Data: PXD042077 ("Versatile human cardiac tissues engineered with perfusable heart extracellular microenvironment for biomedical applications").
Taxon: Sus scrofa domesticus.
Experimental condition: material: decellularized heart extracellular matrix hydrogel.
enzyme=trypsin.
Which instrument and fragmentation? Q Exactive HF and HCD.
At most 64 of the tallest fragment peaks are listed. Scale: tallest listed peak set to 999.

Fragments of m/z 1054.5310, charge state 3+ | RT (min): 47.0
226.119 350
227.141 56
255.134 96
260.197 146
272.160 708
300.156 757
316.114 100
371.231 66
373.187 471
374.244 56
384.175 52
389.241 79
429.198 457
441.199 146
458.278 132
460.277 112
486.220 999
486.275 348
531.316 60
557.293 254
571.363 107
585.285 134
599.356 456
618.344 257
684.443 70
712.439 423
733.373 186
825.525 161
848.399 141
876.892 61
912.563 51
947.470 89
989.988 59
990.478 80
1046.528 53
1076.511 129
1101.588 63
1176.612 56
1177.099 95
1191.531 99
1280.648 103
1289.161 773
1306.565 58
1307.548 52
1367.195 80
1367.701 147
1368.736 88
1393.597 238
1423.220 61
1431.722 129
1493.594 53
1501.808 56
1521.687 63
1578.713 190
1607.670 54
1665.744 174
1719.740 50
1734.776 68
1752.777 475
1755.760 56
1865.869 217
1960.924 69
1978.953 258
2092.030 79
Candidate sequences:
- [Carbamidomethyl]-IEEGVPQFLILISSGKSDDEVDDSAAELK, probability 70%
Observed mass: 3160.571 Da
Peak assignments:
226.119 → PQ internal
260.197 → y2
272.160 → a2
300.156 → b2
316.114 → EEG internal
371.231 → y3-H2O
373.187 → PQF internal
374.244 → FLI internal
389.241 → y3
429.198 → b3
460.277 → y4
486.220 → b4
486.275 → PQFL internal
531.316 → y5
557.293 → a5
585.285 → b5
599.356 → PQFLI internal
618.344 → y6
712.439 → PQFLIL internal
733.373 → y7
848.399 → y8
876.892 → y17^2
947.470 → y9
1046.528 → y20^2
1076.511 → y10
1191.531 → y11
1280.648 → y24-NH3^2
1289.161 → y24^2
1306.565 → y12
1367.195 → y26^2
1367.701 → y26^2 iso1
1393.597 → y13
1431.722 → y27^2
1521.687 → y14
1578.713 → y15
1665.744 → y16
1734.776 → y17-H2O
1752.777 → y17
1865.869 → y18
1960.924 → y19-H2O
1978.953 → y19
2092.030 → y20